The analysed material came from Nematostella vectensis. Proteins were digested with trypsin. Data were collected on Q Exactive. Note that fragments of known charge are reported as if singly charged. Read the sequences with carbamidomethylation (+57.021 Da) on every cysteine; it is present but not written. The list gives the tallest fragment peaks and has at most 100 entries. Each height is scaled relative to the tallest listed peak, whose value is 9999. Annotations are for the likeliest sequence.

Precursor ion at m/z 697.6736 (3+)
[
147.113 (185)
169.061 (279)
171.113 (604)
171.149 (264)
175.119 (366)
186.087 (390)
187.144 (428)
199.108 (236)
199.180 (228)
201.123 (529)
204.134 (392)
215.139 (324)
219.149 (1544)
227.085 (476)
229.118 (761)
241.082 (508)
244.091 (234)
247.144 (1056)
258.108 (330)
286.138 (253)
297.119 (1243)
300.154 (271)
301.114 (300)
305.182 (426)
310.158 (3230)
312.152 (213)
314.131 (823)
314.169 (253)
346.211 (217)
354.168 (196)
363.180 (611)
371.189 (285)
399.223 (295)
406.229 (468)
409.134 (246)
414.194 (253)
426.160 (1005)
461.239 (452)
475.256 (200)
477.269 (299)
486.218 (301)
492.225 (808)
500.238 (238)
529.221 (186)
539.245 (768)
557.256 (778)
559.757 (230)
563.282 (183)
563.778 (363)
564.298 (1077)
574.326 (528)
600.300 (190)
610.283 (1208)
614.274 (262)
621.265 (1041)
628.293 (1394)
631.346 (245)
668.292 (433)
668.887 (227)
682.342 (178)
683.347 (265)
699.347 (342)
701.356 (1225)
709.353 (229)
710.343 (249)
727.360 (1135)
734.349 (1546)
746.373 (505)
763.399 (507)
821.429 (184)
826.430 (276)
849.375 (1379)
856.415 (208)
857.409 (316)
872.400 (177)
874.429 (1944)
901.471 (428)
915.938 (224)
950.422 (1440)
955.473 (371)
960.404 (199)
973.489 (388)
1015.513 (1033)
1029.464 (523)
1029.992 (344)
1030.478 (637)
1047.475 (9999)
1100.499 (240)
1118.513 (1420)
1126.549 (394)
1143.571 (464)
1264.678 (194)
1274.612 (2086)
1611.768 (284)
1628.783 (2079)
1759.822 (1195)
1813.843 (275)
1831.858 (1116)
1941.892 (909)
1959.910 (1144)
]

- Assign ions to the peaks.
  175.119 (y1); 363.180 (y3); 492.225 (y4); 621.265 (y5); 734.349 (y6); 849.375 (y7); 950.422 (y8); 1047.475 (y9); 1118.513 (y10); 559.757 (y10++); 247.144 (b2); 346.211 (b3); 461.239 (b4); 574.326 (b5); 631.346 (b6); 746.373 (b7); 874.429 (b8); 973.489 (b9); 1029.464 (y9-H2O); 1100.499 (y10-H2O); 856.415 (b8-H2O); 857.409 (b8-NH3); 219.149 (a2); 286.138 (internal-DLG); 301.114 (internal-GDQ); 314.131 (internal-PTD); 314.169 (internal-VVD)

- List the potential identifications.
  FVVDLGDQVAPTDIEEGMR
Probability: 99%
Not ruled out: none found

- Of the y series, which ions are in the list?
  y1, y3, y4, y5, y6, y7, y8, y9 and y10.

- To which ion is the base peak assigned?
  At m/z 1047.475: y9, corresponding to the last 9 residues (PTDIEEGMR), charge 1+.

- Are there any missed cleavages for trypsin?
  No missed cleavages.